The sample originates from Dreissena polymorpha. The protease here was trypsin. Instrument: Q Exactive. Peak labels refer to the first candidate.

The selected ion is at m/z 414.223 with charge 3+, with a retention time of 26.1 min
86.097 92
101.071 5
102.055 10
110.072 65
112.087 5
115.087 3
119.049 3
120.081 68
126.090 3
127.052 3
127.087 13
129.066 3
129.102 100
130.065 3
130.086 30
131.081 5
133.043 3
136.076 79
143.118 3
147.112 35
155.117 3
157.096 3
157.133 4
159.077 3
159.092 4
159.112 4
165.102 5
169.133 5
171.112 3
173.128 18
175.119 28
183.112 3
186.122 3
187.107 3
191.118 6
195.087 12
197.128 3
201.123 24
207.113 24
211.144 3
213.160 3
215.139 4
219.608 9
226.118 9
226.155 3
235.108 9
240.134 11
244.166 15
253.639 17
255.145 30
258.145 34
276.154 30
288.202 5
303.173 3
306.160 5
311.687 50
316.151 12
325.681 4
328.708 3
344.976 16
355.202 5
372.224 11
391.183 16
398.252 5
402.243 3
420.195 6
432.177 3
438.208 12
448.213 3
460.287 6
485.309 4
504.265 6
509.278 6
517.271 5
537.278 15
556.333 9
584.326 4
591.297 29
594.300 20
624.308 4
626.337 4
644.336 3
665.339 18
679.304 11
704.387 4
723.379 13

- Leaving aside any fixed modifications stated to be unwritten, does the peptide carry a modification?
  No.

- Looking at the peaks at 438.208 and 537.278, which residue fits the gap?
  Observed difference: 99.070. Matching residue: valine (V). Residue mass: 99.068.

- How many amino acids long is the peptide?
  Residues: 11.

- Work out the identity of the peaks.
  147.11 = y1 | 276.15 = y2 | 391.18 = y3 | 504.27 = y4 | 591.30 = y5 | 704.39 = y6 | 195.09 = b2 | 438.21 = b4 | 219.61 = b4++ | 537.28 = b5 | 325.68 = b6++ | 129.10 = y1-H2O | 130.09 = y1-NH3 | 258.15 = y2-H2O | 420.20 = b4-H2O | 509.28 = a5 | 316.15 = int SLD | 86.10 = imm L/I | 102.06 = imm E | 110.07 = imm H

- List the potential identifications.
  - HGKDVLSLDEK [0.99]